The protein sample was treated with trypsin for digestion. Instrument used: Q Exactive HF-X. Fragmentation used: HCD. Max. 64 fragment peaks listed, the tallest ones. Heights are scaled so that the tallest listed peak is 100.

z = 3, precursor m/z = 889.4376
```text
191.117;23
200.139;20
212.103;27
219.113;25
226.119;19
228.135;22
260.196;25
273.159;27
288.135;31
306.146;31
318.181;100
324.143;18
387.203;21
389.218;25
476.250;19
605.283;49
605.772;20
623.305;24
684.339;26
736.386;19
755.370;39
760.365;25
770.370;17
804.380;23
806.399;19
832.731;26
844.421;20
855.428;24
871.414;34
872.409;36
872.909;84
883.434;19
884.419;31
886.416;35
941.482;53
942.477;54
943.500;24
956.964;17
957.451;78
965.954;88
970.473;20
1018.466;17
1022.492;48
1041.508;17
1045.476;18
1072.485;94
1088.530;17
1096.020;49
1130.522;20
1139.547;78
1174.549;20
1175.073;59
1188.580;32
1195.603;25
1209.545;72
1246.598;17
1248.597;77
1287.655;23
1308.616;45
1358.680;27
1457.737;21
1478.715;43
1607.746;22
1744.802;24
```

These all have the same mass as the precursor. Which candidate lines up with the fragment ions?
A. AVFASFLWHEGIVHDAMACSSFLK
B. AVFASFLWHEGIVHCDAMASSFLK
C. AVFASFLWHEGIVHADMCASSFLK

A
b and y ions with a match: 29 for A, 24 for B and 26 for C.

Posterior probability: 99%
Fragment matches:
318.181 → b3
1072.485 → y10
965.954 → y17(2+)
872.909 → y16(2+)
957.451 → y9
1139.547 → y20(2+)
1248.597 → y22(2+)
1209.545 → y11
1175.073 → y21(2+)
605.283 → y11(2+)
1096.020 → y19(2+)
1022.492 → y18(2+)
1308.616 → y12
1478.715 → y14
755.370 → y7
886.416 → y8
1188.580 → b10
288.135 → internal FAS-18
306.146 → internal FAS
1358.680 → b12
684.339 → y6
832.731 → y22(3+)
260.196 → y2
219.113 → internal FA
389.218 → b4
623.305 → b11(2+)
1744.802 → y16
855.428 → b15(2+)
191.117 → internal FA-28
804.380 → y15(2+)
1607.746 → y15
1457.737 → b13
1130.522 → b21(2+)
883.434 → precursor-18(3+)
476.250 → b5
324.143 → internal WH
956.964 → y17-18(2+)